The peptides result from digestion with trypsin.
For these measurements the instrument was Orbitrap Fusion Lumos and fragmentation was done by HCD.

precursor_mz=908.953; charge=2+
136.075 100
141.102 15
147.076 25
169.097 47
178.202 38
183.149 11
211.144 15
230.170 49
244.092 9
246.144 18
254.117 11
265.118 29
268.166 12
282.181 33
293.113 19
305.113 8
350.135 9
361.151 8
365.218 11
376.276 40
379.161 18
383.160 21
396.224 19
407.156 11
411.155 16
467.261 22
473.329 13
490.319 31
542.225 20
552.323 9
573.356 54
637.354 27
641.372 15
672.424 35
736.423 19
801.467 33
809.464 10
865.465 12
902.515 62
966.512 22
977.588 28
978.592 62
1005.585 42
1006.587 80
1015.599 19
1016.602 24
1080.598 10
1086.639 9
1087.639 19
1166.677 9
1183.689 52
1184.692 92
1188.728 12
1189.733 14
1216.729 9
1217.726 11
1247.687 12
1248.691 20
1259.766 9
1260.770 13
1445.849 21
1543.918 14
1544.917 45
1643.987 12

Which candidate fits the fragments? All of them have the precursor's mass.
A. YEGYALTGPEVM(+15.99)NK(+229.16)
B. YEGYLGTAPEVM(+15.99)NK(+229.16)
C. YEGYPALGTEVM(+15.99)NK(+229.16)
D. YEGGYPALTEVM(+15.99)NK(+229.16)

Answer: D

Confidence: 0.99
Matched peaks: 376.276 y1, 490.319 y2, 637.354 y3, 736.423 y4, 865.465 y5, 966.512 y6, 1247.687 y9, 293.113 b2, 350.135 b3, 407.156 b4, 573.356 y3-CH4SO, 672.424 y4-CH4SO, 801.467 y5-CH4SO, 902.515 y6-CH4SO, 1015.599 y7-CH4SO, 1086.639 y8-CH4SO, 1183.689 y9-CH4SO, 265.118 a2, 379.161 a4, 244.092 int(EGG), 282.181 int(PAL), 136.075 Y immonium, 230.170 cleaved tag